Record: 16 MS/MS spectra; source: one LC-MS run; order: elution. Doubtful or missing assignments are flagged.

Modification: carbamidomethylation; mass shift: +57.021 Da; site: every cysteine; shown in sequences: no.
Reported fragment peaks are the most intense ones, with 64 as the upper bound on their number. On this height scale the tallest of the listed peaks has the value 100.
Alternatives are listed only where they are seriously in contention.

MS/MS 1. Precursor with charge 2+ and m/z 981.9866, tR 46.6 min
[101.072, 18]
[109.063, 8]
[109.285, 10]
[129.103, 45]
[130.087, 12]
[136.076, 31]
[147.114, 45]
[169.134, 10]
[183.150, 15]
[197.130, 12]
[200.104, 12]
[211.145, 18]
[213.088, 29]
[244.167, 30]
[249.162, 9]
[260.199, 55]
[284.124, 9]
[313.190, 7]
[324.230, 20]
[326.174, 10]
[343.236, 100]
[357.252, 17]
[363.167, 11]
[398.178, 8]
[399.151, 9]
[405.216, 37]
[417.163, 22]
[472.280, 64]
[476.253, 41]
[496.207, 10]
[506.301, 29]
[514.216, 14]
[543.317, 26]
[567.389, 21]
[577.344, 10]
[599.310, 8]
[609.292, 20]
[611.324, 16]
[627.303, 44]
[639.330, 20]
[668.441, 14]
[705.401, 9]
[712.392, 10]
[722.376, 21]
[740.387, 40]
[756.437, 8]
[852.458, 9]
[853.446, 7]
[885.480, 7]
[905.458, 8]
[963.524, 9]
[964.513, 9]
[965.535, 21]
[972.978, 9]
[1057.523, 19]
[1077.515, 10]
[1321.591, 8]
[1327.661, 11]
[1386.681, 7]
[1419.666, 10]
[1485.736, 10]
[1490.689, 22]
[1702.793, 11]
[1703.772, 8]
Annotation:
147.114  y1
260.199  y2
472.280  y4
543.317  y5
756.437  y8
885.480  y9
1057.523  y11
1327.661  y14
1485.736  y16
905.458  b9
1077.515  b11
1419.666  b15
1490.689  b16
1702.793  b18
129.103  y1-H2O
130.087  y1-NH3
627.303  y13-NH3^2+
972.978  parent-NH3^2+
326.174  internal PDI
101.072  Imm-Q
136.076  Imm-Y
Peptide candidates:
#1 KYGQSAGNVGDEGGVAPDIK as its M+1 isotope	highly likely, 90%

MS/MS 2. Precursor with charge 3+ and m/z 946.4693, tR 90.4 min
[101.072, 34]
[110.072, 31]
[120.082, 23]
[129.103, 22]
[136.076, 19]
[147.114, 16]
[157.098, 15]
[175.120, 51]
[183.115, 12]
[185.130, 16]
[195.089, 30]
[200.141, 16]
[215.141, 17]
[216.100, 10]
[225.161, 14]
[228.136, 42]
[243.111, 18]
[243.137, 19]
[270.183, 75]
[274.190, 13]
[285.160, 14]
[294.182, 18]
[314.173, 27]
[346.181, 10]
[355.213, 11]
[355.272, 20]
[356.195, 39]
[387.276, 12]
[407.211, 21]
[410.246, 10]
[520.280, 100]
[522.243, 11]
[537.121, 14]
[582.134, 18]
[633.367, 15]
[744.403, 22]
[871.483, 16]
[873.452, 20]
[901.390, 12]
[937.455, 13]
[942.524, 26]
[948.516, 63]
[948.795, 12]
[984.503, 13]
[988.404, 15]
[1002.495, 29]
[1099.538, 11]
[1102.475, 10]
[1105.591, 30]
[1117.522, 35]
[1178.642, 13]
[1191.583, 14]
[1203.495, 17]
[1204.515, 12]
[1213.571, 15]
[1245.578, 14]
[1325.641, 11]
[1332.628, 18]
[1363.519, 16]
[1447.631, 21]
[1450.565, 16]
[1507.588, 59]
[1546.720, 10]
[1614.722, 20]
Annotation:
175.120  y1
274.190  y2
387.276  y3
744.403  y6
873.452  y7
1002.495  y8
1117.522  y9
1245.578  y10
1332.628  y11
1447.631  y12
1546.720  y13
1191.583  y21^2+
228.136  b2
356.195  b3
984.503  y8-H2O
200.141  a2
285.160  internal QVG
314.173  internal VVD
101.072  Imm-Q
110.072  Imm-H
Peptide candidates:
#1 INQVGNIVHESVVDSQDEENNELVR as its M+1 isotope	almost certain, 98%

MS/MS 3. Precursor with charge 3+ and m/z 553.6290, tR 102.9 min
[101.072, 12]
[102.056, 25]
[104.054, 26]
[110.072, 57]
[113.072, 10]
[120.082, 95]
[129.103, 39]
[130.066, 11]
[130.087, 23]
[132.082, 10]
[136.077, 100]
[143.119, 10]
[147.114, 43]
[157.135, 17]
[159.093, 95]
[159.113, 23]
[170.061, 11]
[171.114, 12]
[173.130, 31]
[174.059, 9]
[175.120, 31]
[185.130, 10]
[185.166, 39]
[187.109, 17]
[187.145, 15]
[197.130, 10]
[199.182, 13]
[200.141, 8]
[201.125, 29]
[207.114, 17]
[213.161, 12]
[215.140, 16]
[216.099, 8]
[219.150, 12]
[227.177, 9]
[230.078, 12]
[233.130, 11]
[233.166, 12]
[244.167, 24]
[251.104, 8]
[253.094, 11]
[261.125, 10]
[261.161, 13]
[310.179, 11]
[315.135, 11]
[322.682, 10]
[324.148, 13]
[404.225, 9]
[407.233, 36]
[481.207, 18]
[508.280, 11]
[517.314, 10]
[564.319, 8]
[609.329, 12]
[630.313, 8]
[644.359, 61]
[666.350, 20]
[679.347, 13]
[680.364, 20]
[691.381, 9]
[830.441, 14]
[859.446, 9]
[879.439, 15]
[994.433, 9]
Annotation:
147.114  y1
310.179  y2
407.233  y3
508.280  y4
666.350  y6
213.161  b2
879.439  b7
129.103  y1-H2O
130.087  y1-NH3
185.166  a2
481.207  internal HDLD
110.072  Imm-H
136.077  Imm-Y
159.093  Imm-W
Peptide candidates:
#1 VLWHDLDLSATPYK as its M+1 isotope	almost certain, 99%

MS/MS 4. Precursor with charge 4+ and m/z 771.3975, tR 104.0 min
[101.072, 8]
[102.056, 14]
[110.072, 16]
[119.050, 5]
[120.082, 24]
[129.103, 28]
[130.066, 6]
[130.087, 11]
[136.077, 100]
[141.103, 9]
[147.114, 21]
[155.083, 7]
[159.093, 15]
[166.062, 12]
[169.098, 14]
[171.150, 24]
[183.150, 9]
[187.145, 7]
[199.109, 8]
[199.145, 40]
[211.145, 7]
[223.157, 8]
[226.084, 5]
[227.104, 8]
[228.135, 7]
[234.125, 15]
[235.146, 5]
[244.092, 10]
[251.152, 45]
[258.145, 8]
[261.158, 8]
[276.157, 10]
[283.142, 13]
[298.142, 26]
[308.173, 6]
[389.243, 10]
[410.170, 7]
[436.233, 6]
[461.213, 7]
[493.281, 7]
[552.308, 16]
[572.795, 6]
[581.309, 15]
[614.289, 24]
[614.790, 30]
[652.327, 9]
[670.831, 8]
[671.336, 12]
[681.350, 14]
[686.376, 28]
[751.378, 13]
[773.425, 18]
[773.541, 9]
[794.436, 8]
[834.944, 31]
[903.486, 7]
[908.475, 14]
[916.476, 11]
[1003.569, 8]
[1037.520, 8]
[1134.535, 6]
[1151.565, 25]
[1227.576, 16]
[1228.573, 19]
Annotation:
147.114  y1
276.157  y2
389.243  y3
552.308  y4
681.350  y5
794.436  y6
908.475  y7
1037.520  y8
1151.565  y9
251.152  b2
308.173  b3
436.233  b5
751.378  b8
581.309  b12^2+
686.376  b14^2+
834.944  b17^2+
916.476  b18^2+
129.103  y1-H2O
130.087  y1-NH3
258.145  y2-H2O
1134.535  y9-NH3
572.795  b12-NH3^2+
223.157  a2
141.103  internal PA-CO
155.083  internal PG
169.098  internal PA
183.150  internal PL-CO
211.145  internal PL
226.084  internal NE-H2O
228.135  internal NL
244.092  internal NE
283.142  internal PGQ
298.142  internal PAE
493.281  internal PGQPL
101.072  Imm-Q
102.056  Imm-E
110.072  Imm-H
136.077  Imm-Y
Peptide candidates:
#1 LHGGATDVKPGQPLPAEYVNENLEYLEK as its M+1 isotope	almost certain, 99%

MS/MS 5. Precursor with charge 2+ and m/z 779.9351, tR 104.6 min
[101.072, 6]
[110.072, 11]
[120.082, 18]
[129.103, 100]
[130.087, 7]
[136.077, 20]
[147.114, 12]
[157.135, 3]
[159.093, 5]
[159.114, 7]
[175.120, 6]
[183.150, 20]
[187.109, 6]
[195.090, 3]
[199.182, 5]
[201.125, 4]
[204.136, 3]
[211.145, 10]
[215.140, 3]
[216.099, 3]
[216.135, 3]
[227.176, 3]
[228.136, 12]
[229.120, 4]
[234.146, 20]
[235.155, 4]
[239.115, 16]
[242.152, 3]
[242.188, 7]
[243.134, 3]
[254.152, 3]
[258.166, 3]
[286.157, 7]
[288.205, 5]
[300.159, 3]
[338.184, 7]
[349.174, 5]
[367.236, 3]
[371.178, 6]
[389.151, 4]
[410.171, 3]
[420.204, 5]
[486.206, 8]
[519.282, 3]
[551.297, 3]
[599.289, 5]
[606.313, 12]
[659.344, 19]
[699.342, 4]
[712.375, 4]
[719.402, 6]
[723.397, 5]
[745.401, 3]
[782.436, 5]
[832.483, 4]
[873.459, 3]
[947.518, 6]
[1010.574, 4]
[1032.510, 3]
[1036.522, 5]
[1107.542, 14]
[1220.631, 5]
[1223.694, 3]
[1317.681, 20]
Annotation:
147.114  y1
234.146  y2
349.174  y3
519.282  y5
606.313  y6
719.402  y7
832.483  y8
947.518  y9
1107.542  y10
1220.631  y11
1317.681  y12
659.344  y12^2+
723.397  y13^2+
242.188  b2
129.103  y1-H2O
130.087  y1-NH3
216.135  y2-H2O
371.178  internal PLC
389.151  internal LCD
486.206  internal PLCD
599.289  internal PLCDL
712.375  internal PLCDLL
Peptide candidates:
#1 IKPLCDLLSVADSK	almost certain, 99%

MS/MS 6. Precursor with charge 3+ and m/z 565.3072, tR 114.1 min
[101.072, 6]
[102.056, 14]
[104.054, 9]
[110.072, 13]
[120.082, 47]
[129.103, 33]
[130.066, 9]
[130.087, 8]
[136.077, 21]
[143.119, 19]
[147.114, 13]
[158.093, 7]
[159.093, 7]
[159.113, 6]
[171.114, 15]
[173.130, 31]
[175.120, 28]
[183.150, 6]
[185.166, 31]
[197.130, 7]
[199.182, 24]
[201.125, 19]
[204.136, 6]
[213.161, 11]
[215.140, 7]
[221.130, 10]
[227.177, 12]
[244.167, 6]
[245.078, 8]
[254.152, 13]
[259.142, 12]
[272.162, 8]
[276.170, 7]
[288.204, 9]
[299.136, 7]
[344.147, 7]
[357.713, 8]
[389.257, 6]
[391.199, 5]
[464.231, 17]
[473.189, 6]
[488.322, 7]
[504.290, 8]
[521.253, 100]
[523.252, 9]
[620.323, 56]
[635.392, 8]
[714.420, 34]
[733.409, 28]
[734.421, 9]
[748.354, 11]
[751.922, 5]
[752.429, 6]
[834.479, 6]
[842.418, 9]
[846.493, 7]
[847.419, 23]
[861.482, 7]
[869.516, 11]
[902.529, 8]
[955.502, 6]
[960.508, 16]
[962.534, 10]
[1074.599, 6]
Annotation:
175.120  y1
464.231  y4
521.253  y5
620.323  y6
733.409  y7
846.493  y8
1074.599  y10
276.170  b2
391.199  b3
504.290  b4
748.354  b6
847.419  b7
960.508  b8
158.093  y1-NH3
259.142  b2-NH3
185.166  internal VL-CO
199.182  internal LL-CO
213.161  internal VL
227.177  internal LL
245.078  internal DE
344.147  internal DID
473.189  internal DIDE
102.056  Imm-E
104.054  Imm-M
120.082  Imm-F
Peptide candidates:
#1 FKDIDEVLLVGGMTR as its M+1 isotope	almost certain, 99%

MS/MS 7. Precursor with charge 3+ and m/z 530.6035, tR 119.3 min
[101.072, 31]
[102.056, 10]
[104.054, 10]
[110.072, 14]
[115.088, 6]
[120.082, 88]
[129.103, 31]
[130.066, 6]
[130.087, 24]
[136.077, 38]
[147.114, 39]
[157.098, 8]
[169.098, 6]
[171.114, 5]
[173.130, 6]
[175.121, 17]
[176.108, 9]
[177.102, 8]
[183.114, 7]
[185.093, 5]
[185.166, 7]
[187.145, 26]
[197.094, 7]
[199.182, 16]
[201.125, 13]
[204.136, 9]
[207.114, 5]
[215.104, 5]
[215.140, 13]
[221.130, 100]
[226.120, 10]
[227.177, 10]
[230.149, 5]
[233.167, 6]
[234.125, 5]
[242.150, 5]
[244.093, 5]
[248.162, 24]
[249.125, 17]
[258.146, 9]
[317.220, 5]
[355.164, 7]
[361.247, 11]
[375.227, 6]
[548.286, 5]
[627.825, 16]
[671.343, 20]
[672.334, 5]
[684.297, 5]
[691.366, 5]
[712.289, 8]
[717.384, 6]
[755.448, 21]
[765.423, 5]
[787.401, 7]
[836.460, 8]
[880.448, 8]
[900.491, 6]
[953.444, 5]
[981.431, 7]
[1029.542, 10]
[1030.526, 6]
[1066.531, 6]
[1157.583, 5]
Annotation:
147.114  y1
248.162  y2
361.247  y3
765.423  y7
1029.542  y9
1157.583  y10
627.825  y11^2+
671.343  y12^2+
249.125  b2
712.289  b6
129.103  y1-H2O
130.087  y1-NH3
230.149  y2-H2O
981.431  b9-H2O
221.130  a2
684.297  a6
157.098  internal SP-CO
173.130  internal IS-CO
183.114  internal IS-H2O
185.093  internal SP
187.145  internal LT-CO
201.125  internal IS
215.140  internal LT
226.120  internal PQ
101.072  Imm-Q
104.054  Imm-M
120.082  Imm-F
Peptide candidates:
#1 TFSPQEISSMVLTK with a sodium ion in place of a proton (+21.982 Da); the site is not settled	highly likely, 90%

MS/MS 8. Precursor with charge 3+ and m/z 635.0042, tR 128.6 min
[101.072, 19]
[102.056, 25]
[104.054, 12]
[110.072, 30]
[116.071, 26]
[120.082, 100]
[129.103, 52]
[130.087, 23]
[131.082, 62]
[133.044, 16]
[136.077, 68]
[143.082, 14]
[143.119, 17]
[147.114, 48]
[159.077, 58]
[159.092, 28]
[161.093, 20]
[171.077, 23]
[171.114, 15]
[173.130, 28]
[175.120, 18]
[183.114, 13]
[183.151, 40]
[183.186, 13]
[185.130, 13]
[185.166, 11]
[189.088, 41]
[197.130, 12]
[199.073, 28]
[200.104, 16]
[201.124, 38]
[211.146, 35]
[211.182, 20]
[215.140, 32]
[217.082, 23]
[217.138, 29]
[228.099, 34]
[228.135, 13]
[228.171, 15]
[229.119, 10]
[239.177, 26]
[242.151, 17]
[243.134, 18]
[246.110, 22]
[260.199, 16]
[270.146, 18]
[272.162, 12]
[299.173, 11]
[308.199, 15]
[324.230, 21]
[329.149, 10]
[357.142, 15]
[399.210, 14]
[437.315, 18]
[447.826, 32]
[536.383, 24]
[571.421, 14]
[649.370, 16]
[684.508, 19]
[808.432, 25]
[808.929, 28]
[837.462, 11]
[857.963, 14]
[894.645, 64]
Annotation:
147.114  y1
260.199  y2
808.432  y14^2+
857.963  y15^2+
189.088  b2
129.103  y1-H2O
130.087  y1-NH3
171.077  b2-H2O
270.146  b3-H2O
161.093  a2
101.072  Imm-Q
110.072  Imm-H
808.929  y14^2+ M+1
Peptide candidates:
#1 STVAQLVQTLEQHDALK with a sodium ion in place of a proton (+21.982 Da) (unlocalised)	about even, 40%

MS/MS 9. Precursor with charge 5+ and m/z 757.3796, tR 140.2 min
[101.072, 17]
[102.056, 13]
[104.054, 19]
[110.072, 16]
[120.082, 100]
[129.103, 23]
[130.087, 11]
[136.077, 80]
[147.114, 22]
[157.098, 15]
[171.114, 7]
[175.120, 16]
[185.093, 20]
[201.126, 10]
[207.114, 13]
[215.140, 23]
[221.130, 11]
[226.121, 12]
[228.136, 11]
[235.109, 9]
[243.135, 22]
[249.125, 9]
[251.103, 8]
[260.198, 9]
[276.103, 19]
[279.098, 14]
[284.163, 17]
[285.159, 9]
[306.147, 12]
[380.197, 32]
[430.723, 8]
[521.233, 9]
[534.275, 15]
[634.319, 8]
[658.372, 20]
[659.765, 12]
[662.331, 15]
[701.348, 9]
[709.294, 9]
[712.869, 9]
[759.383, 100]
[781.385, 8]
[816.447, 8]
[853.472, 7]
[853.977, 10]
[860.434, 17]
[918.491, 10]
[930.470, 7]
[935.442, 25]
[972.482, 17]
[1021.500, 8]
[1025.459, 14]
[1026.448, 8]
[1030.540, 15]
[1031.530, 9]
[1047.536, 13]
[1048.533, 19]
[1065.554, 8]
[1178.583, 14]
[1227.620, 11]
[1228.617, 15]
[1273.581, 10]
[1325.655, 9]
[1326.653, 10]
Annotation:
175.120  y1
534.275  y4
662.331  y5
759.383  y6
380.197  y6^2+
860.434  y7
430.723  y7^2+
1030.540  y9
658.372  b6
816.447  b8
1325.655  b24^2+
306.147  internal FTG
101.072  Imm-Q
102.056  Imm-E
104.054  Imm-M
110.072  Imm-H
120.082  Imm-F
Peptide candidates:
#1 SKLESLGTPGTWNHITEQTGMFSFTGLTPQMVER as its M+2 isotope	highly likely, 85%

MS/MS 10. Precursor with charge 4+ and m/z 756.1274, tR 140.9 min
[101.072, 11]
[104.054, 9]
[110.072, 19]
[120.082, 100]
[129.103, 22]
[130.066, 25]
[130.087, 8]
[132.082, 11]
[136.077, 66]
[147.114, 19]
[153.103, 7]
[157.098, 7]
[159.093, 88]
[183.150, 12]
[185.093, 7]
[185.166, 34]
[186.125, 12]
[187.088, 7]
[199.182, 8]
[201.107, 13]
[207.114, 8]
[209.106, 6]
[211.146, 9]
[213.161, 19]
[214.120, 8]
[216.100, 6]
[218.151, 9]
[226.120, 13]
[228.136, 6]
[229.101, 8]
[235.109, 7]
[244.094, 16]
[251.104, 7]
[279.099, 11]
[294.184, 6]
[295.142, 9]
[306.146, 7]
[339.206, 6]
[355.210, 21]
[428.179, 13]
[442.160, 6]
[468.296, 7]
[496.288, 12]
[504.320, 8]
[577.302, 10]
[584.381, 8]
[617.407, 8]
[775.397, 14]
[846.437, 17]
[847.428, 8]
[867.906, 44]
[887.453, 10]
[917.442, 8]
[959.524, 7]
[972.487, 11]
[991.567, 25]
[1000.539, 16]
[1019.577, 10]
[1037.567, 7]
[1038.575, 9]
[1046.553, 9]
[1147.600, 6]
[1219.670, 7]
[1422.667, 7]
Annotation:
147.114  y1
218.151  y2
355.210  y3
468.296  y4
775.397  y6
846.437  y7
959.524  y8
1046.553  y9
1147.600  y10
1422.667  y12
867.906  y15^2+
917.442  y16^2+
213.161  b2
887.453  b9
1000.539  b10
129.103  y1-H2O
130.087  y1-NH3
185.166  a2
157.098  internal PS-CO
185.093  internal PS
209.106  internal HA
216.100  internal SQ
228.136  internal NL
244.094  internal QD
428.179  internal PSQD
101.072  Imm-Q
110.072  Imm-H
120.082  Imm-F
159.093  Imm-W
Peptide candidates:
#1 VILDTGSSNLWVPSQDCTSLACFLHAK as its M+2 isotope	almost certain, 99%

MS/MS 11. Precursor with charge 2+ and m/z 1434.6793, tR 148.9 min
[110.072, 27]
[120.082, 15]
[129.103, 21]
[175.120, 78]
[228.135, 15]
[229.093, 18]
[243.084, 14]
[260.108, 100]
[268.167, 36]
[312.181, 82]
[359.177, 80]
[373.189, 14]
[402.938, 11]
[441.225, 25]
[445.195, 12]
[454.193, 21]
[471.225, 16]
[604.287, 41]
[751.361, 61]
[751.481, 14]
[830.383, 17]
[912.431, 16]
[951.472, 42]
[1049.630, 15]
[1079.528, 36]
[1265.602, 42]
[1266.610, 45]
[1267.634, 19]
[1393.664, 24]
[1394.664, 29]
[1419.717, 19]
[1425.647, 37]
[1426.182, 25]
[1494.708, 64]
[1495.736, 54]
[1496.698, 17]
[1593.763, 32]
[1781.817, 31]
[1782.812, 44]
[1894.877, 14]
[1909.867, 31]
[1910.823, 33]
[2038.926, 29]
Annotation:
175.120  y1
312.181  y2
441.225  y3
604.287  y4
751.361  y5
951.472  y7
1079.528  y8
1265.602  y9
1393.664  y10
1494.708  y11
1593.763  y12
1781.817  y14
1909.867  y15
2038.926  y16
260.108  b2
359.177  b3
1425.647  parent-NH3^2+
228.135  internal LN
229.093  internal NN
373.189  internal CVL
110.072  Imm-H
120.082  Imm-F
1266.610  y9 M+1
1394.664  y10 M+1
1782.812  y14 M+1
Peptide candidates:
#1 VCVLNNEEQGMVTQWQSLFYEHR as its M+1 isotope	highly likely, 90%

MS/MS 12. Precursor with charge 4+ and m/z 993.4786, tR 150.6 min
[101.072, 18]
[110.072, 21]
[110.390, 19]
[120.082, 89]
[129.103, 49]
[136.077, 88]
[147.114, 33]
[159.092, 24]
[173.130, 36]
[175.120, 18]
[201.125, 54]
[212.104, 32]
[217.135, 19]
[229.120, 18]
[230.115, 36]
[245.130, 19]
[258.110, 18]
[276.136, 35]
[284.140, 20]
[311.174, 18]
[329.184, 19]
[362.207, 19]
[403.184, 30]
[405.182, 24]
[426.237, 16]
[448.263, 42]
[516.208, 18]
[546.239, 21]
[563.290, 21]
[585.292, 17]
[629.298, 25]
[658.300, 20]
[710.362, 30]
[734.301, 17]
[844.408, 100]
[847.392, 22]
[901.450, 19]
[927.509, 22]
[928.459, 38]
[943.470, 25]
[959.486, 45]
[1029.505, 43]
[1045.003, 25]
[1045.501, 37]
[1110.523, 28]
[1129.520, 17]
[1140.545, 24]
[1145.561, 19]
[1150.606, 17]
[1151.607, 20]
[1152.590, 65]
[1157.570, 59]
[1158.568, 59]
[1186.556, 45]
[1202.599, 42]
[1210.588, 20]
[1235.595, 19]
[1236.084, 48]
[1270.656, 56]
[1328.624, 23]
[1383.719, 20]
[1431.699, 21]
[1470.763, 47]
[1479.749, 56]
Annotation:
147.114  y1
844.408  y8
943.470  y9
901.450  y17^2+
1045.003  y20^2+
1110.523  y21^2+
1210.588  y23^2+
258.110  b2
405.182  b3
129.103  y1-H2O
1158.568  y22-NH3^2+
516.208  b4-NH3
629.298  b5-NH3
101.072  a1
230.115  a2
120.082  Imm-F
136.077  Imm-Y
1045.501  y20^2+ M+1
Peptide candidates:
#1 QEFQLLDIDDGYLSLMTADGDTKDDVKVPEGELGDK as its M+1 isotope	more likely than not, 70%
#2 QEFQ(deam)LLDIDDGYLSLMTADGDTKDDVKVPEGELGDK	less likely, 15%
Either deamidation, or the instrument picked a heavier isotope.

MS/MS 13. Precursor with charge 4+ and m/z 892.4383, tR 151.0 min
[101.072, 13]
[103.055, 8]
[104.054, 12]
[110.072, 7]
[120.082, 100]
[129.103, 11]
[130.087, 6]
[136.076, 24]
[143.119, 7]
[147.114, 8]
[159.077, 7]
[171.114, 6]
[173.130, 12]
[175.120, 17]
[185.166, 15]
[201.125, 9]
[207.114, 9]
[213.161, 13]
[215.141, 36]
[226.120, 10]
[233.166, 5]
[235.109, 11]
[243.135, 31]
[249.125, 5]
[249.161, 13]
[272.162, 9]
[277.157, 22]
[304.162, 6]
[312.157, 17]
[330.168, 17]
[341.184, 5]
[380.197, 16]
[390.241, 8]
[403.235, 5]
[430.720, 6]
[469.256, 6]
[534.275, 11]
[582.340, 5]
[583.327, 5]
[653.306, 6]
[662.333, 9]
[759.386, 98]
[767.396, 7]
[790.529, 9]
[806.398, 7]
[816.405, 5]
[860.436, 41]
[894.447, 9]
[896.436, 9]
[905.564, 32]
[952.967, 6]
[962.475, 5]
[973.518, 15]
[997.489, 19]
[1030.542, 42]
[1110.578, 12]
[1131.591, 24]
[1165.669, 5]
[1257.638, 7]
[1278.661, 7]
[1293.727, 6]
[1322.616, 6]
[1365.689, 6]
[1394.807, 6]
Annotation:
175.120  y1
304.162  y2
403.235  y3
534.275  y4
662.333  y5
759.386  y6
380.197  y6^2+
860.436  y7
430.720  y7^2+
973.518  y8
1030.542  y9
1131.591  y10
1278.661  y11
1365.689  y12
243.135  b2
330.168  b3
312.157  b3-H2O
952.967  b18-H2O^2+
215.141  a2
143.119  internal LG-CO
159.077  internal GT
171.114  internal LG
173.130  internal SL-CO
201.125  internal SL
207.114  internal FS-CO
226.120  internal PQ
235.109  internal FS
249.125  internal FT
272.162  internal LGT
101.072  Imm-Q
104.054  Imm-M
110.072  Imm-H
120.082  Imm-F
Peptide candidates:
#1 LESLGTPGTWNHITEQTGMFSFTGLTPQMVER as its M+1 isotope	highly likely, 85%

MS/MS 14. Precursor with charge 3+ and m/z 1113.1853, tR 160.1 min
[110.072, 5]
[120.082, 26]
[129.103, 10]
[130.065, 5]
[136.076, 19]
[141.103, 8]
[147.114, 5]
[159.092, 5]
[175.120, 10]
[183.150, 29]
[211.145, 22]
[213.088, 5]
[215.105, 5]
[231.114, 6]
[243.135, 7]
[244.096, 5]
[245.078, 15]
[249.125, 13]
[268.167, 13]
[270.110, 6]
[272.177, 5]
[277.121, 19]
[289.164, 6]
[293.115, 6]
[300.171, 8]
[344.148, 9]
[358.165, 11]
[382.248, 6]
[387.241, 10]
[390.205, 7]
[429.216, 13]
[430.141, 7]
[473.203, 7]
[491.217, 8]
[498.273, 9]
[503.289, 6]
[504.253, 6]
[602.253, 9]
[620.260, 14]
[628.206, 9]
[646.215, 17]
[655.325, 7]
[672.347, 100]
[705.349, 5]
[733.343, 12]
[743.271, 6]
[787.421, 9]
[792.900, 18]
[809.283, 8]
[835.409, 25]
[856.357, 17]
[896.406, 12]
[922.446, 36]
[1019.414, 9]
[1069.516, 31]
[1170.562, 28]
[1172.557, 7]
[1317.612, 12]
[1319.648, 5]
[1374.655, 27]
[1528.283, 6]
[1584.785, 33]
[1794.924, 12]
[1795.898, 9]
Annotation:
175.120  y1
289.164  y2
504.253  y4
672.347  y6
835.409  y7
922.446  y8
1069.516  y9
1170.562  y10
1374.655  y12
1584.785  y14
792.900  y14^2+
1794.924  y16
277.121  b2
491.217  b4
620.260  b5
733.343  b6
896.406  b7
655.325  y6-NH3
473.203  b4-H2O
602.253  b5-H2O
249.125  a2
705.349  a6
183.150  internal PL-CO
211.145  internal PL
213.088  internal PD
215.105  internal VD
243.135  internal EI
245.078  internal DE
268.167  internal PLG
270.110  internal PDG
344.148  internal VDE
358.165  internal DEI
430.141  internal PDGC
646.215  internal PDGCSE
120.082  Imm-F
136.076  Imm-Y
Peptide candidates:
#1 EFVDEIYPDGCSEPLPLGFTFSYPASQNR as its M+2 isotope	almost certain, 99%

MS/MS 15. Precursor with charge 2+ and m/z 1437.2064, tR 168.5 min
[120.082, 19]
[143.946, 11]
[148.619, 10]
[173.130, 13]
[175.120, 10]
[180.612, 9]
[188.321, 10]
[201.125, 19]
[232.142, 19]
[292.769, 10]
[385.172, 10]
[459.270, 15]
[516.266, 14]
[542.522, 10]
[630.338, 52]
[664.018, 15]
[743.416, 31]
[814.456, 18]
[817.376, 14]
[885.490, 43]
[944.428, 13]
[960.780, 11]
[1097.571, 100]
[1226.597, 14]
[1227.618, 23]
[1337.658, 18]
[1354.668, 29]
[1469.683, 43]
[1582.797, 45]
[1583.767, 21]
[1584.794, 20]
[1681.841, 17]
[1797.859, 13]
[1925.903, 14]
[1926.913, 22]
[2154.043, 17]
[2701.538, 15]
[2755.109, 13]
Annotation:
175.120  y1
232.142  y2
459.270  y5
630.338  y7
743.416  y8
814.456  y9
885.490  y10
1097.571  y12
1226.597  y13
1354.668  y14
1469.683  y15
1582.797  y16
1681.841  y17
1925.903  y19
201.125  b2
516.266  b5
1337.658  y14-NH3
385.172  b4-H2O
817.376  b8-NH3
173.130  a2
120.082  Imm-F
1926.913  y19 M+1
Peptide candidates:
#1 SLSDLGFNLEDVLDQEPDAALGNGGLGR as its M+1 isotope	about even, 60%
#2 SLSDLGFN(deam)LEDVLDQEPDAALGNGGLGR	about even, 40%
Either deamidation, or the instrument picked a heavier isotope.

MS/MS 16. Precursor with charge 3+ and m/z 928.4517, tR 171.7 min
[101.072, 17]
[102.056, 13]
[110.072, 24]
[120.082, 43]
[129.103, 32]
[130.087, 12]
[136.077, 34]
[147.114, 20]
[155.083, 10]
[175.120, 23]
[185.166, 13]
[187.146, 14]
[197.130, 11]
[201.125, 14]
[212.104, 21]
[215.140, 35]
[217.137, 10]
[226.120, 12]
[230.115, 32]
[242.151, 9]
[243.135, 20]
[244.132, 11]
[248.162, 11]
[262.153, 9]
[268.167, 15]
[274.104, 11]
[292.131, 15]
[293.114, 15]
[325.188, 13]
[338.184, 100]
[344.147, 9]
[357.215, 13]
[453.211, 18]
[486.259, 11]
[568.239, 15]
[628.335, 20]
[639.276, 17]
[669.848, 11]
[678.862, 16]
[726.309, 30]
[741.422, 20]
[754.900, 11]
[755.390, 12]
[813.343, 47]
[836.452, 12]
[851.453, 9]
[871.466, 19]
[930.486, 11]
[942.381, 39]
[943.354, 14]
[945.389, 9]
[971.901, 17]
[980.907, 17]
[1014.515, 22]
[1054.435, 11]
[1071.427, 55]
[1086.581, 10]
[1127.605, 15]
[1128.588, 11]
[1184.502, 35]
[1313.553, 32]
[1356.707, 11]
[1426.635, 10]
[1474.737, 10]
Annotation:
175.120  y1
338.184  y2
453.211  y3
568.239  y4
639.276  y5
726.309  y6
813.343  y7
942.381  y8
1071.427  y9
1184.502  y10
1313.553  y11
1426.635  y12
244.132  b2
357.215  b3
486.259  b4
628.335  b6
741.422  b7
1014.515  b10
1127.605  b11
1356.707  b13
678.862  b13^2+
226.120  b2-H2O
669.848  b13-H2O^2+
187.146  internal TL-CO
197.130  internal TL-H2O
201.125  internal LS
212.104  internal QT-H2O
215.140  internal TL
230.115  internal QT
242.151  internal LQ
243.135  internal IE
274.104  internal SDA
101.072  Imm-Q
102.056  Imm-E
136.077  Imm-Y
Peptide candidates:
#1 DKIEAALSDALQTLEIEESSADDYR as its M+1 isotope	almost certain, 99%

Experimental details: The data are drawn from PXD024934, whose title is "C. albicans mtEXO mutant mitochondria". Species of origin: Candida albicans. Recorded for this sample: material: isolated mitochondria; extract: FASP trypsin digest. Enzymatic digestion was performed using trypsin. The mass spectrometer used was LTQ Orbitrap Elite, with HCD as the fragmentation method.